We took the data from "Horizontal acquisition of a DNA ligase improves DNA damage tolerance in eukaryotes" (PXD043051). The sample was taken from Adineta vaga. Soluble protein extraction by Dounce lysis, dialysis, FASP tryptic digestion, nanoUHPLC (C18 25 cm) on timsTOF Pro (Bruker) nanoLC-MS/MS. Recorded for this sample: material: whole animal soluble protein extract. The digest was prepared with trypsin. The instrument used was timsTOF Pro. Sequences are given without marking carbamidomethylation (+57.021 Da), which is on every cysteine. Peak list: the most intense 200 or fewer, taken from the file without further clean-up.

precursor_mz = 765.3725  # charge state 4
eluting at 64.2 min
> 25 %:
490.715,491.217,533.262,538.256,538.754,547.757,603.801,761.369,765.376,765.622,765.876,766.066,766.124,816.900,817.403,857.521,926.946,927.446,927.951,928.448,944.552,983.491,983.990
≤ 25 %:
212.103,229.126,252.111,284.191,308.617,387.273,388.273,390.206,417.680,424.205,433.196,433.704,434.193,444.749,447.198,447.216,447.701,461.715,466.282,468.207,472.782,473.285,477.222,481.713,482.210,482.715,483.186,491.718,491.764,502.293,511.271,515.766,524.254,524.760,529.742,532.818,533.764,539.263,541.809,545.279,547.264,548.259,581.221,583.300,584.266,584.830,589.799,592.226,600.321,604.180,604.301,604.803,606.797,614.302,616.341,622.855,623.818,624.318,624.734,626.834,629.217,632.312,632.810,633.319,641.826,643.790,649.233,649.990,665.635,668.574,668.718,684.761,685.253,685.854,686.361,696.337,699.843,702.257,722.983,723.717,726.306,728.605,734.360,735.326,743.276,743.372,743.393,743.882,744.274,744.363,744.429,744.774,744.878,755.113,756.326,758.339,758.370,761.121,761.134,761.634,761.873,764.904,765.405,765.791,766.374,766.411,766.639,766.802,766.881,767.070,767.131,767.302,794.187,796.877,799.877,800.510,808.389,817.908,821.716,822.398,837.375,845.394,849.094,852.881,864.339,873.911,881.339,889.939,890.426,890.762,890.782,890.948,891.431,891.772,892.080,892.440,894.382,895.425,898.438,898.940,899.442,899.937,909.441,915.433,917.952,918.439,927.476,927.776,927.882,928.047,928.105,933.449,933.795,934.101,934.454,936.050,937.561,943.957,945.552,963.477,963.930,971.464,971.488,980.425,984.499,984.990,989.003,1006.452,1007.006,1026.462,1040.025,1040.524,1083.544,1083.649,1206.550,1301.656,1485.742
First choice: FLEHNDHSIIGYFDSDSHSLKNDLVR (99%)
Mods: none
Elemental formula: C135H200N38O44
Calculated monoisotopic mass: 3057.4581 Da
Precursor error: +0.9 ppm
Share of listed intensity explained: 52%
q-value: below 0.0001
Neutral mass: 3057.461 Da
Residues whose order the peaks leave open: H4-D6, S15-D16, S17-H18, L24-R26
Fragment annotation: 252.111 (int(HN)); 387.273 (y3); 388.273 (y3 13C); 390.206 (b3); 447.198 (b7++); 447.701 (b7++ 13C); 472.782 (y8++); 473.285 (y8++ 13C); 481.713 (b8-H2O++); 482.210 (b8-NH3++); 482.715 (b8-NH3++ 13C); 483.186 (int(GYFD)); 490.715 (b8++); 491.217 (b8++ 13C); 491.718 (b8++ 13C2); 502.293 (y4); 538.256 (b9-H2O++); 538.754 (b9-H2O++ 13C); 547.264 (b9++); 584.830 (y10++); 603.801 (b10++); 604.301 (b10++ 13C); 616.341 (y5); 632.312 (b11++); 632.810 (b11++ 13C); 685.854 (y12++); 728.605 (y25++++); 734.360 (y13-H2O++); 743.372 (y13++); 744.429 (y6); 756.326 (b6); 761.121 (prec-NH3++++); 761.369 (prec-NH3++++ 13C); 765.376 (prec++++); 765.622 (prec++++ 13C); 765.876 (prec++++ 13C2); 766.124 (prec++++ 13C3); 808.389 (y14-NH3++); 816.900 (y14++); 817.403 (y14++ 13C); 817.908 (y14++ 13C2); 857.521 (y7); 890.426 (y23+++); 890.762 (y23+++ 13C); 898.438 (y15++); 917.952 (y16-H2O++); 918.439 (y16-NH3++); 926.946 (y16++); 927.446 (y16++ 13C); 933.449 (y24+++); 944.552 (y8); 945.552 (y8 13C); 980.425 (b8); 983.491 (y17++); 983.990 (y17++ 13C); 984.499 (y17++ 13C2); 1040.025 (y18++); 1040.524 (y18++ 13C); 1083.544 (y19++); 1485.742 (y13)